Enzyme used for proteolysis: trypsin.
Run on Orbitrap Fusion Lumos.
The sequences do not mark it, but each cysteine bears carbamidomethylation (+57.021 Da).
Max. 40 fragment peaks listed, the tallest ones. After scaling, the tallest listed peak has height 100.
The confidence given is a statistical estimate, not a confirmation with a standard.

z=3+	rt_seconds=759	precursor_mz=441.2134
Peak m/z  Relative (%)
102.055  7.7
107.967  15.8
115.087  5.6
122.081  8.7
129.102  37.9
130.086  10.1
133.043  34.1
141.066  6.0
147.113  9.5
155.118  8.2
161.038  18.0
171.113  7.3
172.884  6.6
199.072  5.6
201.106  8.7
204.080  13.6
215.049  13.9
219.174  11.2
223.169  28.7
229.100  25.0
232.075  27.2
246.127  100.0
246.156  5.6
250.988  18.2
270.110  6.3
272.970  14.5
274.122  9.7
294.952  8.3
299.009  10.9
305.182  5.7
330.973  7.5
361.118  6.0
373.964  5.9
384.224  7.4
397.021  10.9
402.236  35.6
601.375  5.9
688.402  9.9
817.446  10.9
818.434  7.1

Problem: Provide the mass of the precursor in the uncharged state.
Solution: Neutral mass = 3 × (m/z − 1.00728) = 1320.618 Da.

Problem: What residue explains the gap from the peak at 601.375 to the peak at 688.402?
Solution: With a residue mass of 87.032, serine (S) matches the gap of 87.027.

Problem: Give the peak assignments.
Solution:
y1 +K 147.113
y3 +GT 305.182
y4 +P 402.236
y6 +AK 601.375
y7 +S 688.402
y8 +E 817.446
b2 +CI 274.122
y1-18 129.102
y1-17 130.086
y4-18 384.224
a1 133.043
a2 246.127
int AC-28 204.080
int AC 232.075
int ACE 361.118
E immonium 102.055

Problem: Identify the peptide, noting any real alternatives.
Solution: {"CIACESAKPGTK": "highly likely, 90%", "CLACESAKPGTK": "less likely, 10%"}
Leucine and isoleucine cannot be told apart here.